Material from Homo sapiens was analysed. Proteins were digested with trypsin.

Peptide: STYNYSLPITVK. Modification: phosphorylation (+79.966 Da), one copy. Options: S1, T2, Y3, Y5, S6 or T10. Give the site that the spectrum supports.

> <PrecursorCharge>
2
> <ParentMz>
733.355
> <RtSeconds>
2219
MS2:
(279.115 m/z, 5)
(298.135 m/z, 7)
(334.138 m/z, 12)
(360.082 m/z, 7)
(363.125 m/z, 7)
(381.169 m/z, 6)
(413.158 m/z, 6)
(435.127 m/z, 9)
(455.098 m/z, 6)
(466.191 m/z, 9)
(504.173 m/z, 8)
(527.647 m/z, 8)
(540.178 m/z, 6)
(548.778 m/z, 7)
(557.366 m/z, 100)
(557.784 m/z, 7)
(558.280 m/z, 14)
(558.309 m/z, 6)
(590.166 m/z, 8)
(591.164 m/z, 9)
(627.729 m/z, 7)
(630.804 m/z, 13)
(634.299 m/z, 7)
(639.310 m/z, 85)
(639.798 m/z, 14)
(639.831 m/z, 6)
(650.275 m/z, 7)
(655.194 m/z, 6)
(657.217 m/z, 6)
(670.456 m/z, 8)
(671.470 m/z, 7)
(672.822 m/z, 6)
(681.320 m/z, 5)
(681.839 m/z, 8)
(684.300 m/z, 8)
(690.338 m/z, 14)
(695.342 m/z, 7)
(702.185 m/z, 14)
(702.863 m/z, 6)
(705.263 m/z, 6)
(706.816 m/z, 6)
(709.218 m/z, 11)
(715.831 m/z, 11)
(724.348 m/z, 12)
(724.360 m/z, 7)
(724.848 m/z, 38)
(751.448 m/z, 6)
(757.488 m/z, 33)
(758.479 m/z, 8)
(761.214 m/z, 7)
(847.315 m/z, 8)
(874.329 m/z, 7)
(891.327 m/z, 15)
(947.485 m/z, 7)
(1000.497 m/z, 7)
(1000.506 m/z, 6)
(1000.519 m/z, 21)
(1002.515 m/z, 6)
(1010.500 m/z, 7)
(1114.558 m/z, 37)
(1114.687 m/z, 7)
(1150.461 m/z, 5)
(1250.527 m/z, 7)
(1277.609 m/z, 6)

The peptide is STYNY[Phospho]SLPITVK, with the modification on Y5. Looking at b5 at 709.218 and y7 at 757.488, the match is with Y5, not with S6. b4 at 466.191, y9++ at 557.784 and y9 at 1114.558 can be matched with the modification on Y5, but not with it on Y3. Y5 fits b4 at 466.191, y10++ at 639.310 and y9 at 1114.558; the alternative, T2, fails to.

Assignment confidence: 99%
Peak labels:
b3-H2O: 334.14
b4: 466.19
y9-H2O++: 548.78
y5: 557.37
y9++: 557.78
y10-NH3++: 630.80
y10++: 639.31
y6: 670.46
y11-NH3++: 681.32
b5: 709.22
p-H2O++: 724.35
p-NH3++: 724.85
y7: 757.49
b7-H2O: 891.33
y8: 1000.51
y9: 1114.56
y10: 1277.61